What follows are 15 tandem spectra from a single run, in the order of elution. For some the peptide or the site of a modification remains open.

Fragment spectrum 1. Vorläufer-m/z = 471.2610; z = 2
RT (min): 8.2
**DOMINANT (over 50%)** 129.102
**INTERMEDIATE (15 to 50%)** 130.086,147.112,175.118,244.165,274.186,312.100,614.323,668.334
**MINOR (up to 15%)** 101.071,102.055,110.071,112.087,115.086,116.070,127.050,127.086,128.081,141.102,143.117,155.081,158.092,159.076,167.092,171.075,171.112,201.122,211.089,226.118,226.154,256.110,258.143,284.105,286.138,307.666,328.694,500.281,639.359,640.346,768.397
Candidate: [+57.0215]-VERPEVR
Confidence: 45%
Assignments: 175.12 -> y1 | 274.19 -> y2 | 500.28 -> y4 | 328.69 -> y5^2 | 286.14 -> b2 | 668.33 -> b5 | 158.09 -> y1-NH3 | 639.36 -> y5-NH3 | 768.40 -> y6-NH3 | 129.10 -> a1 | 258.14 -> a2 | 102.06 -> Imm-E | 112.09 -> Imm-R-NH3

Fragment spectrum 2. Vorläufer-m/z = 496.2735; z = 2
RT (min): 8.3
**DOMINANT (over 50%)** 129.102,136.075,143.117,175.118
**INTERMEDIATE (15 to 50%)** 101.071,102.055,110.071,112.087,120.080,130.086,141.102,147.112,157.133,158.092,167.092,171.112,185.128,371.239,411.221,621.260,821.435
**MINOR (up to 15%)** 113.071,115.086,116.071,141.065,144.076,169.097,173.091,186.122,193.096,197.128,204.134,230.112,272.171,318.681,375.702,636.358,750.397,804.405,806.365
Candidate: AVANVH[+57.0215]APR
Confidence: 70%
Assignments: 175.12 -> y1 | 272.17 -> y2 | 636.36 -> y5 | 318.68 -> y5^2 | 750.40 -> y6 | 375.70 -> y6^2 | 821.44 -> y7 | 411.22 -> y7^2 | 171.11 -> b2 | 158.09 -> y1-NH3 | 804.41 -> y7-NH3 | 143.12 -> a2 | 141.10 -> int AP-CO | 169.10 -> int AP | 110.07 -> Imm-H | 112.09 -> Imm-R-NH3

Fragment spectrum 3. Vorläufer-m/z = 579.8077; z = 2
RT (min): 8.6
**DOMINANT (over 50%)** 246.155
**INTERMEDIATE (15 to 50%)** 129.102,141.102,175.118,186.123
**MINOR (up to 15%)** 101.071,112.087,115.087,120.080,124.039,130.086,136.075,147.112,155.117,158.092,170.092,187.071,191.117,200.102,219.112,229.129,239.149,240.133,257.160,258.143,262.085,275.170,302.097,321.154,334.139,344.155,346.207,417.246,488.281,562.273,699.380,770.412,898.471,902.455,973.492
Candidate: [+57.0215]-KADDALAAAQK
Confidence: 85%
Assignments: 147.11 -> y1 | 275.17 -> y2 | 346.21 -> y3 | 417.25 -> y4 | 488.28 -> y5 | 902.46 -> y9 | 973.49 -> y10 | 186.12 -> b1 | 257.16 -> b2 | 129.10 -> y1-H2O | 130.09 -> y1-NH3 | 258.14 -> y2-NH3 | 239.15 -> b2-H2O | 240.13 -> b2-NH3 | 302.10 -> int ADD | 101.07 -> Imm-Q

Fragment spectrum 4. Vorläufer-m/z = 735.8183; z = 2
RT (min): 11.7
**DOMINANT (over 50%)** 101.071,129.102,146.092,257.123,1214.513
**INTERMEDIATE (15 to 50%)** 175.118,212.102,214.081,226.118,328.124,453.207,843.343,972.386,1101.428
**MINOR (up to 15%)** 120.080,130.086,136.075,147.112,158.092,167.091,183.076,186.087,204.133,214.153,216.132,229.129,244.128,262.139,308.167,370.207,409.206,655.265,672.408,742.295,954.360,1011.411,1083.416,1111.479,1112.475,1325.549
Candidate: [+57.0215]-AQIEETSSDYDR
Confidence: 75%
Assignments: 175.12 -> y1 | 453.21 -> y3 | 655.27 -> y5 | 742.30 -> y6 | 843.34 -> y7 | 972.39 -> y8 | 1101.43 -> y9 | 1214.51 -> y10 | 257.12 -> b2 | 370.21 -> b3 | 158.09 -> y1-NH3 | 1083.42 -> y9-H2O | 1325.55 -> y11-NH3 | 101.07 -> a1 | 229.13 -> a2 | 136.08 -> Imm-Y

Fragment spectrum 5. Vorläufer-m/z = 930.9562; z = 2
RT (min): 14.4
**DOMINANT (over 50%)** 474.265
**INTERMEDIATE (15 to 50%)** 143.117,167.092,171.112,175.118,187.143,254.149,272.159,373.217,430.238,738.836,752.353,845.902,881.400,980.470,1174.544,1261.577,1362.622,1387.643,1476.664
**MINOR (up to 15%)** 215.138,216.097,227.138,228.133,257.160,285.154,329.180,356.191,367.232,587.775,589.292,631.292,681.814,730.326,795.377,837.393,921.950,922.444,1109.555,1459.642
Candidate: unassigned

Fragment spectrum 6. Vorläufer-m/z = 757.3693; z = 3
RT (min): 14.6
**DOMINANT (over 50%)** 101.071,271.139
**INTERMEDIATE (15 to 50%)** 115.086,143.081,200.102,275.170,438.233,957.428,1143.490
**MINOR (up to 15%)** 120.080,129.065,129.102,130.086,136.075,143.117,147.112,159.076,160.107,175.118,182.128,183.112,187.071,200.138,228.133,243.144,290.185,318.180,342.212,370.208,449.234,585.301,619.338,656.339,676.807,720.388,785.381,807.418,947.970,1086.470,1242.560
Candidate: none found

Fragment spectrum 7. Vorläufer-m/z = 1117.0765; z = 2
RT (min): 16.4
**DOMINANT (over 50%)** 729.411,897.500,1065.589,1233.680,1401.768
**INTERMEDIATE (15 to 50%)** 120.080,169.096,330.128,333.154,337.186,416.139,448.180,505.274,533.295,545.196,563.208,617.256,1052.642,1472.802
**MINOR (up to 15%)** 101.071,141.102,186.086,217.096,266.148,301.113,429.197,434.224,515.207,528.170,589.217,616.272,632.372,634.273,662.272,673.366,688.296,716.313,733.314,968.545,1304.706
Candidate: FGQDDVVAPAPAPAPAPVVE[+57.0215]TK
Confidence: 70%
Assignments: 434.22 -> y3 | 533.30 -> y4 | 729.41 -> y6 | 897.50 -> y8 | 968.55 -> y9 | 1065.59 -> y10 | 1233.68 -> y12 | 1304.71 -> y13 | 1401.77 -> y14 | 1472.80 -> y15 | 333.15 -> b3 | 448.18 -> b4 | 563.21 -> b5 | 662.27 -> b6 | 545.20 -> b5-H2O | 141.10 -> int AP-CO | 169.10 -> int AP | 186.09 -> int GQ | 266.15 -> int PAP | 301.11 -> int GQD | 330.13 -> int DDV | 337.19 -> int APAP | 416.14 -> int GQDD | 429.20 -> int DDVV | 505.27 -> int PAPAPA | 101.07 -> Imm-Q | 120.08 -> Imm-F

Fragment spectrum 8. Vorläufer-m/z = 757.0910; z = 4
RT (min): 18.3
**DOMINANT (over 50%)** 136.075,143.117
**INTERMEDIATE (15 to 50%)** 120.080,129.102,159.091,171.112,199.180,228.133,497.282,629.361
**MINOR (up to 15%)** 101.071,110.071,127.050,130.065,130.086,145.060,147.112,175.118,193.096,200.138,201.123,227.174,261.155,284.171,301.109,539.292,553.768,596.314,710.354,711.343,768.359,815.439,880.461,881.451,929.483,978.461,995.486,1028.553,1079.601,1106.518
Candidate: [+57.0215]-LGWSQYHDTGFYGNGYQNGIGNGPTHK
Confidence: 20%
Close rivals: LGWSQYH[+57.0215]DTGFYGNGYQNGIGNGPTHK [10%]
Too few site-determining ions to place the modification firmly.
Assignments for the leading candidate: 147.11 -> y1 | 284.17 -> y2 | 539.29 -> y5 | 710.35 -> y7 | 880.46 -> y9 | 171.11 -> b1 | 228.13 -> b2 | 129.10 -> y1-H2O | 130.09 -> y1-NH3 | 143.12 -> a1 | 200.14 -> a2 | 101.07 -> Imm-Q | 110.07 -> Imm-H | 120.08 -> Imm-F | 136.08 -> Imm-Y | 159.09 -> Imm-W

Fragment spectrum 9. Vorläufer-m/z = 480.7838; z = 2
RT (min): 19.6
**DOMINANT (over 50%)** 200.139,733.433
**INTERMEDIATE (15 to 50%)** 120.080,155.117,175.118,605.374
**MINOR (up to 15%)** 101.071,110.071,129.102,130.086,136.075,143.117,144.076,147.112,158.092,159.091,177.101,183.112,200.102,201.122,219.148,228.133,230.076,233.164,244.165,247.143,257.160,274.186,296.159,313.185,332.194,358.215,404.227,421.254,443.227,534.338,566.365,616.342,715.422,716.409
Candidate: [+57.0215]-GIQALFVR
Confidence: 70%
Assignments: 175.12 -> y1 | 274.19 -> y2 | 421.25 -> y3 | 534.34 -> y4 | 605.37 -> y5 | 733.43 -> y6 | 228.13 -> b2 | 158.09 -> y1-NH3 | 257.16 -> y2-NH3 | 404.23 -> y3-NH3 | 716.41 -> y6-NH3 | 200.14 -> a2 | 200.10 -> int QA | 219.15 -> int FV-CO | 247.14 -> int FV | 313.19 -> int IQA | 332.19 -> int ALF | 101.07 -> Imm-Q | 120.08 -> Imm-F

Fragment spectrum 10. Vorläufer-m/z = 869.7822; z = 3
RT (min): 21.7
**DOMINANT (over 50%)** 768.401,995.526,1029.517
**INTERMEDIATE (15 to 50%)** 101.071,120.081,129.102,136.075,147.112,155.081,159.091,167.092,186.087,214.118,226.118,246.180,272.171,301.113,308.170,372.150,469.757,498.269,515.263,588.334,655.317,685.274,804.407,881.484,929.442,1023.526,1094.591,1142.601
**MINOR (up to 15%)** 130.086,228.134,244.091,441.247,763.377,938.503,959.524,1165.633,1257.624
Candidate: H[+57.0215]LAEFLIGGVAGQDLPQSEGADVVK
Confidence: 50%
Close rivals: [+57.0215]-HLAEFLIGGVAGQDLPQSEGADVVK [20%]
Too few site-determining ions to place the modification firmly.
Assignments for the leading candidate: 147.11 -> y1 | 246.18 -> y2 | 588.33 -> y6 | 804.41 -> y8 | 1029.52 -> y10 | 515.26 -> y10^2 | 1142.60 -> y11 | 1257.62 -> y12 | 308.17 -> b2 | 655.32 -> b5 | 768.40 -> b6 | 881.48 -> b7 | 441.25 -> b7^2 | 938.50 -> b8 | 469.76 -> b8^2 | 995.53 -> b9 | 498.27 -> b9^2 | 1094.59 -> b10 | 1165.63 -> b11 | 129.10 -> y1-H2O | 130.09 -> y1-NH3 | 167.09 -> a1 | 186.09 -> int GQ | 214.12 -> int GGV | 226.12 -> int PQ | 228.13 -> int IGG | 244.09 -> int QD | 301.11 -> int GQD | 372.15 -> int AGQD | 101.07 -> Imm-Q | 120.08 -> Imm-F

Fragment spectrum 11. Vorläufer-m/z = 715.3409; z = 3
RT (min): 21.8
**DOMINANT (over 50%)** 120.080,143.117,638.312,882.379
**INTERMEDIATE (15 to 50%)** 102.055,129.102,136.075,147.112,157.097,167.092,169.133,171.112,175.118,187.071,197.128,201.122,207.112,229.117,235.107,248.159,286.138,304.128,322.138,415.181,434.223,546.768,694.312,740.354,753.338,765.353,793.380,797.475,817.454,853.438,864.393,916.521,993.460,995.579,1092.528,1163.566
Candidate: VGDEVH[+57.0215]VALDAVEDGFGETK
Confidence: 55%
Close rivals: [+57.0215]-VGDEVHVALDAVEDGFGETK [5%]; VGDE[+57.0215]VHVALDAVEDGFGETK [5%]
Too few site-determining ions to place the modification firmly.
Assignments for the leading candidate: 147.11 -> y1 | 248.16 -> y2 | 434.22 -> y4 | 638.31 -> y6 | 753.34 -> y7 | 882.38 -> y8 | 157.10 -> b2 | 694.31 -> b6 | 793.38 -> b7 | 1092.53 -> b10 | 546.77 -> b10^2 | 1163.57 -> b11 | 129.10 -> a2 | 143.12 -> int VA-CO | 171.11 -> int VA | 187.07 -> int DA | 201.12 -> int EV-CO | 229.12 -> int EV | 286.14 -> int DAV | 415.18 -> int DAVE | 102.06 -> Imm-E | 120.08 -> Imm-F

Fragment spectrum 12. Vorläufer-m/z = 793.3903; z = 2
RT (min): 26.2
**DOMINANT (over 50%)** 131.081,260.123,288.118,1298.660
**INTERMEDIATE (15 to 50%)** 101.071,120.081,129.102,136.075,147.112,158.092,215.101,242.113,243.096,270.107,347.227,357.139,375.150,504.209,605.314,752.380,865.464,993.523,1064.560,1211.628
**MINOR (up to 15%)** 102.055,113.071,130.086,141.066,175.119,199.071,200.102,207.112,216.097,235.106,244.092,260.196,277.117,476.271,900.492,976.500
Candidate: [+57.0215]-TESFAQLFEESLK
Confidence: 55%
Close rivals: TE[+57.0215]SFAQLFEESLK [15%]
Too few site-determining ions to place the modification firmly.
Assignments for the leading candidate: 147.11 -> y1 | 260.20 -> y2 | 347.23 -> y3 | 476.27 -> y4 | 605.31 -> y5 | 752.38 -> y6 | 865.46 -> y7 | 993.52 -> y8 | 1064.56 -> y9 | 1211.63 -> y10 | 1298.66 -> y11 | 288.12 -> b2 | 375.15 -> b3 | 129.10 -> y1-H2O | 130.09 -> y1-NH3 | 976.50 -> y8-NH3 | 270.11 -> b2-H2O | 357.14 -> b3-H2O | 504.21 -> b4-H2O | 131.08 -> a1 | 260.12 -> a2 | 200.10 -> int AQ | 207.11 -> int SF-CO | 235.11 -> int SF | 277.12 -> int FE | 101.07 -> Imm-Q | 102.06 -> Imm-E | 120.08 -> Imm-F

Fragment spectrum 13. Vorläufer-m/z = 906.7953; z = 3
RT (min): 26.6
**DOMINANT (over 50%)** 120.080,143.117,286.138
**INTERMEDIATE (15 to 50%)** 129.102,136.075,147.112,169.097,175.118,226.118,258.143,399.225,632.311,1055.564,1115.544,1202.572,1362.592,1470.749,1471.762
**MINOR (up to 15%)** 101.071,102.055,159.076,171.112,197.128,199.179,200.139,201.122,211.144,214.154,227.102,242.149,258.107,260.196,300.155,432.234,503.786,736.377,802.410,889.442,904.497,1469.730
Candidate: LLGAQAAQLGTAFLC[+57.0215]SPESGIAEAWR via the M+1 peak
Confidence: 90%
Assignments: 175.12 -> y1 | 432.23 -> y3 | 632.31 -> y5 | 802.41 -> y7 | 889.44 -> y8 | 1115.54 -> y10 | 1202.57 -> y11 | 1362.59 -> y12 | 199.18 -> a2 | 242.15 -> int LGA | 258.14 -> int SGI | 101.07 -> Imm-Q | 102.06 -> Imm-E | 120.08 -> Imm-F

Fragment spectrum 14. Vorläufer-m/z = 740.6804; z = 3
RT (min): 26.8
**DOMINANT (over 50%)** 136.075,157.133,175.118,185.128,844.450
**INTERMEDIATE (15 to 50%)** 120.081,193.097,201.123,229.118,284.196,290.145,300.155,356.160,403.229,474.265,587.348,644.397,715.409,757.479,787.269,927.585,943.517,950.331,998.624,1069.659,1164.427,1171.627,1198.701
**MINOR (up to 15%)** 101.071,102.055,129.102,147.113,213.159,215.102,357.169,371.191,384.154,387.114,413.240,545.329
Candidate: [+57.0215]-YYGGC[+57.0215]EYVDIVEQLAIDR
Confidence: 70%
Assignments: 175.12 -> y1 | 290.15 -> y2 | 403.23 -> y3 | 474.27 -> y4 | 587.35 -> y5 | 715.41 -> y6 | 844.45 -> y7 | 943.52 -> y8 | 1171.63 -> y10 | 384.15 -> b2 | 787.27 -> b6 | 950.33 -> b7 | 1164.43 -> b9 | 193.10 -> a1 | 356.16 -> a2 | 157.13 -> int LA-CO | 185.13 -> int LA | 201.12 -> int DI-CO | 213.16 -> int IV | 215.10 -> int VD | 229.12 -> int DI | 300.16 -> int AID | 371.19 -> int EQL | 413.24 -> int LAID | 101.07 -> Imm-Q | 102.06 -> Imm-E | 136.08 -> Imm-Y

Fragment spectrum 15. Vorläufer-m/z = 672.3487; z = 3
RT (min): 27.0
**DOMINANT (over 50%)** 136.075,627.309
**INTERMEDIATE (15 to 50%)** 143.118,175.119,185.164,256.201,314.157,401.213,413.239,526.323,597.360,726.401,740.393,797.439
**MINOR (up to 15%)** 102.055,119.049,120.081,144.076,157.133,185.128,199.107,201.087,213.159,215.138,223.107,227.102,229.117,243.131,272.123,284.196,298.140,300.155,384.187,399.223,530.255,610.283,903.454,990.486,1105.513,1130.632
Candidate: [+57.0215]-IIELAEALDSYIPEPER
Confidence: 75%
Assignments: 175.12 -> y1 | 401.21 -> y3 | 530.26 -> y4 | 627.31 -> y5 | 314.16 -> y5^2 | 740.39 -> y6 | 903.45 -> y7 | 990.49 -> y8 | 1105.51 -> y9 | 284.20 -> b2 | 413.24 -> b3 | 526.32 -> b4 | 597.36 -> b5 | 726.40 -> b6 | 797.44 -> b7 | 384.19 -> y3-NH3 | 610.28 -> y5-NH3 | 143.12 -> a1 | 256.20 -> a2 | 157.13 -> int LA-CO | 185.13 -> int LA | 199.11 -> int PE-CO | 201.09 -> int AE | 215.14 -> int IE-CO | 227.10 -> int PE | 229.12 -> int LD | 243.13 -> int IE | 272.12 -> int AEA | 300.16 -> int ALD | 102.06 -> Imm-E | 136.08 -> Imm-Y

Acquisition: Digestion was done with trypsin. Instrument: Q Exactive HF, HCD.